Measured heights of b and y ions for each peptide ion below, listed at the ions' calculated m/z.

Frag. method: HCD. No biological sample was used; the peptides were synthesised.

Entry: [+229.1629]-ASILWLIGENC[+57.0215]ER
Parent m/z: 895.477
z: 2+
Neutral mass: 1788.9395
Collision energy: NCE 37
# m/z	Intensity	Ion
175.119	0.470	y1
301.207	0.460	b1
304.162	0.070	y2
388.239	0.810	b2
464.192	0.070	y3
501.323	0.760	b3
578.235	0.340	y4
614.407	1.000	b4
707.278	0.050	y5
764.299	0.360	y6
800.487	0.590	b5
877.383	0.310	y7
913.571	0.460	b6
990.467	0.360	y8
1026.655	0.160	b7
1083.676	0.050	b8
1176.547	0.460	y9
1212.719	0.050	b9
1289.631	0.340	y10
1326.762	0.020	b10
1402.715	0.100	y11
1489.747	0.210	y12
1615.835	0.050	b12
$$$$

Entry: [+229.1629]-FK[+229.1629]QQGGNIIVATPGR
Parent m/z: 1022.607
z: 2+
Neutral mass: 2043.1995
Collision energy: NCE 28
# m/z	Intensity	Ion
175.119	0.614	y1
329.193	0.860	y3
430.241	0.316	y4
501.278	0.579	y5
600.346	0.456	y6
609.853	0.438	b7++
666.395	0.772	b8++
713.430	0.281	y7
722.937	1.000	b9++
734.497	0.474	b2
772.472	0.790	b10++
807.990	0.667	b11++
834.491	0.421	y14++
858.514	0.667	b12++
862.555	0.438	b3
1054.600	0.544	y11
1182.659	0.368	y12
1218.700	0.509	b7
1331.784	0.456	b8
1444.868	0.509	b9
1543.936	0.438	b10
1614.973	0.351	b11
1667.975	0.351	y14
1716.021	0.386	b12
$$$$

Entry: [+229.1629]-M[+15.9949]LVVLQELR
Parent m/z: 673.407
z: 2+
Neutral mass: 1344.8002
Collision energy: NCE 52
# m/z	Intensity	Ion
175.119	1.000	y1
288.203	0.740	y2
377.206	0.130	b1
417.246	0.060	y3
490.290	0.100	b2
545.304	0.040	y4
589.358	0.100	b3
658.388	0.040	y5
688.427	0.040	b4
757.457	0.040	y6
856.525	0.040	y7
969.609	0.050	y8
$$$$

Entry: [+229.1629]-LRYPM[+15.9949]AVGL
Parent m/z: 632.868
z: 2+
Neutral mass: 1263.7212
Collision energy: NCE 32
# m/z	Intensity	Ion
132.102	0.090	y1
189.123	0.310	y2
288.192	0.110	y3
343.254	0.070	b1
359.229	0.020	y4
380.239	0.040	b4++
453.757	0.190	b5++
489.276	0.540	b6++
499.355	0.110	b2
538.810	1.000	b7++
567.321	0.630	b8++
603.317	0.100	y6
662.419	0.110	b3
766.380	0.020	y7
906.507	0.040	b5
922.482	0.030	y8
977.544	0.080	b6
1076.612	0.050	b7
1133.634	0.020	b8
$$$$

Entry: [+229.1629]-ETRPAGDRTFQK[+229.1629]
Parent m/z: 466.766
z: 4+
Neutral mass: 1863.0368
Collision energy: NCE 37
# m/z	Intensity	Ion
308.684	0.421	b3++
326.205	0.035	y3++
359.213	0.404	b1
371.539	0.123	b8+++
376.276	0.509	y1
416.901	0.123	y9+++
421.240	0.035	b6++
454.779	0.228	y5++
460.260	0.211	b2
468.935	0.035	y10+++
478.754	0.386	b7++
496.930	0.070	b11+++
502.618	0.526	y11+++
504.334	0.368	y2
540.804	0.333	y7++
576.322	0.438	y8++
624.849	1.000	y9++
651.403	0.158	y3
680.862	0.053	b10++
744.891	0.035	b11++
752.450	0.105	y4
$$$$

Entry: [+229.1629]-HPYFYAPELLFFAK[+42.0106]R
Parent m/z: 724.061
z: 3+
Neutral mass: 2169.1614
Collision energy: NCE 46
# m/z	Intensity	Ion
175.119	0.200	y1
184.118	0.020	b1++
232.645	0.030	b2++
314.176	0.160	b3++
345.224	0.040	y2
367.229	1.000	b1
387.710	0.110	b4++
416.262	0.070	y3
464.282	0.060	b2
469.242	0.030	b5++
563.330	0.110	y4
627.345	0.200	b3
710.398	0.150	y5
774.414	0.140	b4
823.482	0.080	y6
936.567	0.050	y7
937.477	0.030	b5
1008.514	0.030	b6
1065.609	0.030	y8
1162.662	0.050	y9
$$$$